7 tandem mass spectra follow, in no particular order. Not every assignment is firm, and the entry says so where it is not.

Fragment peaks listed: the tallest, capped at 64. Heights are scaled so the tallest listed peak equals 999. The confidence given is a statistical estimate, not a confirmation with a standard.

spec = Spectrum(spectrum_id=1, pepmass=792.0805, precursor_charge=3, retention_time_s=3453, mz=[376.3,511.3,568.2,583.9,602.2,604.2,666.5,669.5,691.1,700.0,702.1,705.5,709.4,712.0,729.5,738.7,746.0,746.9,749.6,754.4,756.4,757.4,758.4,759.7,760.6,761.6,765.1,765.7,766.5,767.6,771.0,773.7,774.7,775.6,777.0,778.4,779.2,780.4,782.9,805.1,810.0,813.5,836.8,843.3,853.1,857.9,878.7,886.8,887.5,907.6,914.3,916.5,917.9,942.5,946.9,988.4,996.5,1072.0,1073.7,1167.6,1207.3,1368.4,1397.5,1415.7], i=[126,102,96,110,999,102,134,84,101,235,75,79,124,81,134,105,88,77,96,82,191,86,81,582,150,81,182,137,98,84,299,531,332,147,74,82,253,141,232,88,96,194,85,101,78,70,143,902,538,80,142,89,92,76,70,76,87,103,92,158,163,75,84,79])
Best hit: [TMT6plex]-EPNVSPSQVTENNFPEK[TMT6plex]
Conf.: 0.99
Molecular formula: C98[13C]8H166N24[15N]2O35
Precursor mass error: -0.9 ppm
Protein's organism: Homo sapiens
Precursor neutral mass: 2373.220 Da
What each peak is: {"602.2": "y3", "886.8": "b14²⁺", "813.5": "b13²⁺", "756.4": "b5 or b12²⁺", "1167.6": "b9", "376.3": "y1", "604.2": "y8²⁺", "749.6": "y4", "810.0": "y12²⁺", "669.5": "b4", "1397.5": "b11"}

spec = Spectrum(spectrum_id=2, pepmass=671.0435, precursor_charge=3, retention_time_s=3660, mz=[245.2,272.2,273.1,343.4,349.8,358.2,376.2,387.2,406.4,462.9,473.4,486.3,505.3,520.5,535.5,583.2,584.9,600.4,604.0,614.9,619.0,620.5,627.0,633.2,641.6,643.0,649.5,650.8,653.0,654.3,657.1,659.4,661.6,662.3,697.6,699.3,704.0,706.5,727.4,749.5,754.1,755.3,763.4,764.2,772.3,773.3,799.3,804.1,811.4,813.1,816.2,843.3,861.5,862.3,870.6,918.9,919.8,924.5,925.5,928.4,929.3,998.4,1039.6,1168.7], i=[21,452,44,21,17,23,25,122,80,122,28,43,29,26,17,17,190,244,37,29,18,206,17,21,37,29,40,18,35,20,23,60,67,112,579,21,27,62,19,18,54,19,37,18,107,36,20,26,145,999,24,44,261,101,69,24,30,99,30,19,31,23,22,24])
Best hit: [TMT6plex]-NQILIIDEATANVDPR
Conf.: 0.99
Molecular formula: C84[13C]4H148N23[15N]O29
Precursor mass error: +6.9 ppm
Protein's organism: Homo sapiens
Precursor neutral mass: 2010.109 Da
What each peak is: {"813.1": "b13²⁺", "697.6": "b11-H2O²⁺", "272.2": "y2", "861.5": "b14-H2O²⁺", "600.4": "y5 or y11²⁺", "620.5": "b9²⁺", "584.9": "b8²⁺", "811.4": "b5", "387.2": "y3", "462.9": "b6²⁺", "662.3": "b10-H2O²⁺ or b10-NH3²⁺", "772.3": "y7", "924.5": "b6", "406.4": "b5²⁺", "870.6": "b14²⁺", "706.5": "b11²⁺", "843.3": "y8", "486.3": "y4", "763.4": "b12²⁺", "773.3": "y7+i", "925.5": "b6+i", "918.9": "b15²⁺", "1168.7": "b8", "1039.6": "b7"}

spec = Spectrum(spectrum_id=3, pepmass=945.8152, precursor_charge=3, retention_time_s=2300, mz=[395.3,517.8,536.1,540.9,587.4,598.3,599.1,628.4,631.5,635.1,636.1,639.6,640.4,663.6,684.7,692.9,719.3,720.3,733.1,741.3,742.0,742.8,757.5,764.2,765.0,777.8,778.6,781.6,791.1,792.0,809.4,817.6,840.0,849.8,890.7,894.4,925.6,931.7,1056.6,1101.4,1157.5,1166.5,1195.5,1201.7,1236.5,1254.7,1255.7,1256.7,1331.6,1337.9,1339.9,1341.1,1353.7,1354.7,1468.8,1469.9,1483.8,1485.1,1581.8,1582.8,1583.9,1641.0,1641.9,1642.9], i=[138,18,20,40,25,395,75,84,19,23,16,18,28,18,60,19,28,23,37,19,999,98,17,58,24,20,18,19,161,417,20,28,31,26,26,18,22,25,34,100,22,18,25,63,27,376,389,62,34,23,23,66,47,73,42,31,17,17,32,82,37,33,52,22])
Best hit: [TMT6plex]-K[TMT6plex]SDQYDTADVPTYEEVTPYR
Conf.: 0.99
Molecular formula: C120[13C]8H193N27[15N]2O43
Precursor mass error: +7.8 ppm
Protein's organism: Homo sapiens
Precursor neutral mass: 2834.424 Da
What each peak is: {"742.0": "b9²⁺", "598.3": "b6²⁺", "1254.7": "y10", "395.3": "b3²⁺", "1101.4": "b15²⁺", "684.7": "b8²⁺", "1353.7": "y11", "1468.8": "y12", "540.9": "b5²⁺", "1056.6": "y8", "1641.0": "y14", "1581.8": "b10", "840.0": "b11²⁺", "1469.9": "y12+i", "890.7": "b12²⁺", "587.4": "b1", "1157.5": "y9"}

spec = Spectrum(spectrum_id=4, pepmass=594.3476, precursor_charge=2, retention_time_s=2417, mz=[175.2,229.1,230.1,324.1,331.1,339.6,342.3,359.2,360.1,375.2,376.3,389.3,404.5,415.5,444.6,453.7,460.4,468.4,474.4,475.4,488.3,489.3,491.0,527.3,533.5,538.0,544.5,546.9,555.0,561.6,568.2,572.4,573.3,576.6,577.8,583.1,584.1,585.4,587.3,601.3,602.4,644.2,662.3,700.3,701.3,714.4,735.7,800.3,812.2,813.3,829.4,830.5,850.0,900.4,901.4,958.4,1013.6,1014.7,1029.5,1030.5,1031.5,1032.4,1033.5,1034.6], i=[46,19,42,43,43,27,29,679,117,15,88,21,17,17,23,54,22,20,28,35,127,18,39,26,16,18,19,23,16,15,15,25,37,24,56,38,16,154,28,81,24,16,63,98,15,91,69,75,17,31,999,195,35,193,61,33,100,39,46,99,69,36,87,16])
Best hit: [TMT6plex]-EELIDAIR
Conf.: 0.75
Other contenders: [TMT6plex]-EEIIDAIR (confidence 0.20)
Leucine and isoleucine cannot be told apart here.
Precursor neutral mass: 1186.681 Da
What each peak is for the leading candidate: {"829.4": "y7", "359.2": "y3 or b1", "830.5": "y7+i", "900.4": "b6", "585.4": "prec-H2O²⁺", "488.3": "b2", "1013.6": "b7", "700.3": "y6", "714.4": "b4", "601.3": "b3", "901.4": "b6+i", "175.2": "y1", "331.1": "a1", "1014.7": "b7+i", "573.3": "a3", "474.4": "y4", "587.3": "y5", "602.4": "b3+i", "460.4": "a2", "489.3": "b2+i", "701.3": "y6+i"}

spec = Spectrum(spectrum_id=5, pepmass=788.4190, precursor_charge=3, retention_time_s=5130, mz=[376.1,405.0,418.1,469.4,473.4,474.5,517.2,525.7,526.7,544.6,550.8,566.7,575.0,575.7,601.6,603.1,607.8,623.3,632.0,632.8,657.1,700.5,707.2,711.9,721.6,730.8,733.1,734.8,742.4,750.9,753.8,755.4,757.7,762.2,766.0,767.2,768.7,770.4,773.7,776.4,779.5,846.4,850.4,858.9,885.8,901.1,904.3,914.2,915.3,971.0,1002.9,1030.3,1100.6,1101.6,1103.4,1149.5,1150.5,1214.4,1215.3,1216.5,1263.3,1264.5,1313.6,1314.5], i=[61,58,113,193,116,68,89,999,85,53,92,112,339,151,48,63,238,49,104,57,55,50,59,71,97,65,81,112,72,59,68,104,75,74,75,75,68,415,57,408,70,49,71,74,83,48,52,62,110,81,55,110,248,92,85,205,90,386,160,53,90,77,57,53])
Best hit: [TMT6plex]-STPPPNNLVNPVQELETER
Conf.: 0.90
Molecular formula: C99[13C]4H168N27[15N]O35
Precursor mass error: +0.9 ppm
Protein's organism: Homo sapiens
Precursor neutral mass: 2362.235 Da
What each peak is: {"525.7": "b8²⁺", "776.4": "y6", "1214.4": "y10", "575.0": "b9²⁺", "1100.6": "y9", "607.8": "y10²⁺", "1149.5": "b9", "469.4": "b7²⁺", "1215.3": "y10+i", "418.1": "b2", "1030.3": "b17²⁺", "915.3": "b15²⁺", "632.0": "b10²⁺", "721.6": "b12-H2O²⁺", "550.8": "y9²⁺", "1101.6": "y9+i", "1150.5": "b9+i", "1263.3": "b10", "971.0": "b16-H2O²⁺", "1264.5": "b10+i", "858.9": "b14²⁺", "405.0": "y3", "1313.6": "y11", "1314.5": "y11+i", "904.3": "y7", "623.3": "b10-H2O²⁺"}

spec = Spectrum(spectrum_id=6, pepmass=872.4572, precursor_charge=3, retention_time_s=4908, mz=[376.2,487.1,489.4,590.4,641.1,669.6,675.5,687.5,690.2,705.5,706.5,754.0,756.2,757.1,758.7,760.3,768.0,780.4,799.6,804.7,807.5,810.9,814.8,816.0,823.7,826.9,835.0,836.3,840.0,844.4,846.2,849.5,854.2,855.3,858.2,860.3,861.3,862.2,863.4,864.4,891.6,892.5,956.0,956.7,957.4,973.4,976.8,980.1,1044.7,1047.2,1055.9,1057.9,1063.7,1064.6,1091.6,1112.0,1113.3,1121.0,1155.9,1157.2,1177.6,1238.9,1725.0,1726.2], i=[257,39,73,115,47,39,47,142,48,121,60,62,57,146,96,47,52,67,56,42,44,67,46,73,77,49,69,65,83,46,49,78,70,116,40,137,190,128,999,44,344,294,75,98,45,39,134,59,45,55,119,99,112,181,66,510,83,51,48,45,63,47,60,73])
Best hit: [TMT6plex]-LLLAGYDDFNC[Carbamidomethyl]NVWDTLK[TMT6plex]
Conf.: 0.90
Molecular formula: C114[13C]8H185N25[15N]2O34S
Precursor mass error: -0.4 ppm
Protein's organism: Homo sapiens
Precursor neutral mass: 2614.350 Da
What each peak is: {"863.4": "b13²⁺", "1112.0": "b17-H2O²⁺", "891.6": "y5", "376.2": "y1", "687.5": "y4-H2O", "860.3": "b6", "705.5": "y4", "590.4": "y3", "1063.7": "b16²⁺", "956.0": "b14²⁺", "489.4": "y2", "1726.2": "b13+i", "1725.0": "b13", "706.5": "y4+i", "690.2": "y9²⁺"}

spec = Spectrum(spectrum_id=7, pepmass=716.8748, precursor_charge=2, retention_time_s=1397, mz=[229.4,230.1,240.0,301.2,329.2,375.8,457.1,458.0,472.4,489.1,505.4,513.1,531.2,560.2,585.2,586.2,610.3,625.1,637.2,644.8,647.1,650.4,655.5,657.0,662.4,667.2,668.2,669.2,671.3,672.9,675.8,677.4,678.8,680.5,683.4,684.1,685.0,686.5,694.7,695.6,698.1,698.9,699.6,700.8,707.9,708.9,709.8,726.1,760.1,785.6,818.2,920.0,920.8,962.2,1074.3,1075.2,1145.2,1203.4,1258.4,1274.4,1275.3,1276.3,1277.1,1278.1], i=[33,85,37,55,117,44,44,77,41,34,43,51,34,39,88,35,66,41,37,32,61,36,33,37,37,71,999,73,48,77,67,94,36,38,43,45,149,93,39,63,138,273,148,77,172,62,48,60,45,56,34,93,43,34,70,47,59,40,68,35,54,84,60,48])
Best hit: [TMT6plex]-ESNSLC[Carbamidomethyl]PAGIR
Conf.: 0.75
Precursor neutral mass: 1431.735 Da
What each peak is: {"707.9": "prec-H2O²⁺", "1074.3": "y10", "1258.4": "b10", "647.1": "b4", "513.1": "y5", "1075.2": "y10+i"}

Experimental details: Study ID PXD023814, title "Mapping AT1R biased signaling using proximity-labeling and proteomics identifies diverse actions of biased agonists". The sample was sourced from Homo sapiens. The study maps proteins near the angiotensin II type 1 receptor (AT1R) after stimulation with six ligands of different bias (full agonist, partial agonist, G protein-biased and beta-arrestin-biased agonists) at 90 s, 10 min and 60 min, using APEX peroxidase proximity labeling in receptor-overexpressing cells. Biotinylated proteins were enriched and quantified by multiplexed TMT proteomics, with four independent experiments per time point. Protein cleavage by trypsin. Dissociation method: CID. Low-resolution MS/MS; allow 0.5 m/z on fragment masses.